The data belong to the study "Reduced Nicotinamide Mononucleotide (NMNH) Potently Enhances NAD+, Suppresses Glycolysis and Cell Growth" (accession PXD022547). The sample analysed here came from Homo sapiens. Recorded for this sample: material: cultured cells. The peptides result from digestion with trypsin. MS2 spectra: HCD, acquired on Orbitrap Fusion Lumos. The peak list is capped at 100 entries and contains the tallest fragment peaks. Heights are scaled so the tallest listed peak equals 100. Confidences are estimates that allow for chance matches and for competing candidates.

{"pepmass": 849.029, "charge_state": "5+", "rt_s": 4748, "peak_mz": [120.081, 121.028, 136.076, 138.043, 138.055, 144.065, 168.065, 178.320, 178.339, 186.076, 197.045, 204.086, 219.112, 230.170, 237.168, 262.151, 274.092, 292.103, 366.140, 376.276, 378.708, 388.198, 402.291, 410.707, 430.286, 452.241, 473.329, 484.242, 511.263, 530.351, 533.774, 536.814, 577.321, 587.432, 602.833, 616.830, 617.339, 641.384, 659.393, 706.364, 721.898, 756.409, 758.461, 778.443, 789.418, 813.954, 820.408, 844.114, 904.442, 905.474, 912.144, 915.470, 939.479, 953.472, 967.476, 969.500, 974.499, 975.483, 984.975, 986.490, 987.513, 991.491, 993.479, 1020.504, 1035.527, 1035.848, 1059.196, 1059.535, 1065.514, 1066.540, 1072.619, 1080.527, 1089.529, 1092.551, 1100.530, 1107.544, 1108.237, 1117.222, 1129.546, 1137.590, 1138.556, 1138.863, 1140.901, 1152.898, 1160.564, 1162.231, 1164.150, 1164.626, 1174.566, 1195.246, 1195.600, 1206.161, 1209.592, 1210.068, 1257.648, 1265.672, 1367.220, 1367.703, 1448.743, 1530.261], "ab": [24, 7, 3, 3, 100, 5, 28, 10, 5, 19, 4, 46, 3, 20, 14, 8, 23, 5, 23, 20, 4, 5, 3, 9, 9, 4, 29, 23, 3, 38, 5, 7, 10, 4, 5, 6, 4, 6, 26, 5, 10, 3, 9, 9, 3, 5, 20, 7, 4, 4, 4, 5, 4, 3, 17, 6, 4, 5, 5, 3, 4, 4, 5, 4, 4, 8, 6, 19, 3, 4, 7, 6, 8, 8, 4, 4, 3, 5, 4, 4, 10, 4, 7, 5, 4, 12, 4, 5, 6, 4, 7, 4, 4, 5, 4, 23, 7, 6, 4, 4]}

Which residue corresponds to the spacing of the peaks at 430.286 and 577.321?
Observed 147.035, residue mass 147.035, matched to methionine (M) with oxidation.

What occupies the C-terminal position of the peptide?
Lysine, symbol K.

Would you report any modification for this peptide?
Yes, the following: a TMT 6/10/11-plex tag on the N-terminus, oxidation on M3, a TMT 6/10/11-plex tag on K12, carbamidomethylation on C13, carbamidomethylation on C14, a TMT 6/10/11-plex tag on K19, carbamidomethylation on C22 and a TMT 6/10/11-plex tag on K29.

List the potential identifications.
[TMT6plex]-TVM[Oxidation]ENFVAFVDK[TMT6plex]C[Carbamidomethyl]C[Carbamidomethyl]AADDK[TMT6plex]EAC[Carbamidomethyl]FAVEGPK[TMT6plex]
Reliability: confident
Not ruled out: none close

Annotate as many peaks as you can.
120.081 [imm F]; 230.170 [whole tag]; 237.168 [y2++]; 376.276 [y1]; 402.291 [a2]; 430.286 [b2]; 473.329 [y2]; 530.351 [y3]; 577.321 [b3]; 641.384 [y4-H2O]; 659.393 [y4]; 706.364 [b4]; 756.409 [b5-CH4SO]; 758.461 [y5]; 820.408 [b5]; 939.479 [a6]; 953.472 [y19+++]; 967.476 [b6]; 986.490 [y20+++]; 1035.527 [y21+++]; 1035.848 [b21+++]; 1059.196 [y22+++]; 1059.535 [y22+++ M+1]; 1066.540 [b7]; 1137.590 [b8]

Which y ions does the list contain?
y1, y2, y3, y4, y5, y19, y20, y21 and y22.